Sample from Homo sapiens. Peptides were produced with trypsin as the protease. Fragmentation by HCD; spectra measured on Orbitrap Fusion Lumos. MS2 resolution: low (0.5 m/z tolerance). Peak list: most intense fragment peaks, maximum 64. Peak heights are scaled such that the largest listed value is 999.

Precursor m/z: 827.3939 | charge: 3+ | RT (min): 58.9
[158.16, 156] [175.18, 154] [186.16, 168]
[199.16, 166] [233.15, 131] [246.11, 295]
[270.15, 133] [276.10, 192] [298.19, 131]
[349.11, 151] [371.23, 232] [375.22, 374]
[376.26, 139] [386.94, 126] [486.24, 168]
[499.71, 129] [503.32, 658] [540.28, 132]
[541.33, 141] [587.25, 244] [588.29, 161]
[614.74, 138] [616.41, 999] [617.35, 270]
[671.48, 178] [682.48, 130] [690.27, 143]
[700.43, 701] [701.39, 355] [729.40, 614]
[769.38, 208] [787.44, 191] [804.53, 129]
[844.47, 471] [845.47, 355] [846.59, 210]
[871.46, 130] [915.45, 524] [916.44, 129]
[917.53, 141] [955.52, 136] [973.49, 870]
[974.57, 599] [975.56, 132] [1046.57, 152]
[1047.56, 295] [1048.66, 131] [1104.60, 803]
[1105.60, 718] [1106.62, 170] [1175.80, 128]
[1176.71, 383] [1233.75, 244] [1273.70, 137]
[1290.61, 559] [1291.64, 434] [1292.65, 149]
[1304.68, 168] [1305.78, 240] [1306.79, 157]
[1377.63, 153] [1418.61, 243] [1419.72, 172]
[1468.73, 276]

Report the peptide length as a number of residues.
21 residues in total.

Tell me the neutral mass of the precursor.
Taking the proton mass 1.00728 off the m/z and then multiplying by 3 gives 2479.160 Da.

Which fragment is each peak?
| m/z | ion |
|---|---|
| 175.18 | y(1) +R |
| 246.11 | y(2) +A |
| 375.22 | y(3) +E |
| 503.32 | y(4) +Q |
| 616.41 | y(5) +L |
| 729.40 | y(6) +I |
| 844.47 | y(7) +D |
| 973.49 | y(8) +E |
| 1104.60 | y(9) +M |
| 1290.61 | y(11) +GE |
| 1418.61 | y(12) +Q |
| 1176.71 | y(20)++ |
| 371.23 | b(3) +KLE |
| 186.16 | b(3)++ |
| 700.43 | b(6) +TDI |
| 787.44 | b(7) +S |
| 915.45 | b(8) +Q |
| 486.24 | y(4)-NH3 |
| 955.52 | y(8)-H2O |
| 1046.57 | y(18)-H2O++ |
| 682.48 | b(6)-H2O |
| 769.38 | b(7)-H2O |
| 701.39 | b(6) isotope |
| 916.44 | b(8) isotope |
| 974.57 | y(8) isotope |
| 1291.64 | y(11) isotope |
| 1419.72 | y(12) isotope |

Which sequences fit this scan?
#1 KLETDISQM[+15.9949]QGEMEDILQEAR [95%]

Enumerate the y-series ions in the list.
y1, y2, y3, y4, y5, y6, y7, y8, y9, y11, y12 and y20.